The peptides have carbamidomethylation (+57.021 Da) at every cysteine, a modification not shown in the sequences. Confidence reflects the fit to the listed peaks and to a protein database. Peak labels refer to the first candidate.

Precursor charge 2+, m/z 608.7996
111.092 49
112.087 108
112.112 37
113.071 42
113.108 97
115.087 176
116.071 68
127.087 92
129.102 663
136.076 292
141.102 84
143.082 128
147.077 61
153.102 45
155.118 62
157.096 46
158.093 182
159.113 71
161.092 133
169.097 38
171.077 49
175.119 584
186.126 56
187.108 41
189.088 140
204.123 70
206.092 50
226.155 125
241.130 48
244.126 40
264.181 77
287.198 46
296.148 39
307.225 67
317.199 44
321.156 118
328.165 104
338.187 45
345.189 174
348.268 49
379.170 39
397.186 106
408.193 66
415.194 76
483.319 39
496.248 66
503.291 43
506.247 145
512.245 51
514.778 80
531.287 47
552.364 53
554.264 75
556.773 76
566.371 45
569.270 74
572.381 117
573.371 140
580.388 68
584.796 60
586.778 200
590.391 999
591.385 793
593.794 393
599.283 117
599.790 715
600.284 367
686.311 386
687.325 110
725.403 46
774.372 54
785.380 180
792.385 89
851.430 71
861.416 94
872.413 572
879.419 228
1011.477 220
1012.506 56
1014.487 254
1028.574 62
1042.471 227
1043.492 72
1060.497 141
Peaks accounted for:
y1+ 175.12
y2+ 338.19
y4+ 512.25
y5+ 599.28
y6+ 686.31
y7+ 785.38
y8+ 872.41
b2+ 189.09
b3+ 345.19
b5+ 531.29
b8+ 792.39
b9+ 879.42
b10+ 1042.47
y1-NH3+ 158.09
y2-NH3+ 321.16
y3-NH3+ 408.19
y9-NH3+ 1011.48
y9-NH3++ 506.25
y10-NH3++ 556.77
b2-H2O+ 171.08
b3-NH3+ 328.17
b4-NH3+ 415.19
b8-H2O+ 774.37
b9-H2O+ 861.42
a2+ 161.09
a5+ 503.29
a10+ 1014.49
precursor-H2O++ 599.79
precursor-NH3++ 600.28
internal SV-CO 159.11
internal SV-H2O 169.10
internal SV 187.11
immonium R-NH3 112.09
immonium Y 136.08
Shortlist:
* STRSVSSSSYR - 0.99
PTMs: none; Calculated mass: 1215.5844 Da; Mass error: +0.2 ppm; Matched intensity: 49%; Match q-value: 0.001; Protein match: Vimentin (VIM, P08670); Location: 2-12; Species: Homo sapiens; Residues whose order the peaks leave open: S1-T2

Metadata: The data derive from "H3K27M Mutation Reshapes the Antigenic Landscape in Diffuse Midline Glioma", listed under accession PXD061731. This sample is of Homo sapiens origin. Experimental condition: strain: BT245; material: cells; genotype: H3K27M knockout (mutant H3F3A allele disrupted); health: diffuse midline glioma, H3K27-altered; treatment: untreated; medium: tumour stem medium; extract: HLA class I immunoprecipitation (W6/32). No digest: the peptides were measured without adding a protease. Recorded with HCD fragmentation (instrument: Orbitrap Exploris 480).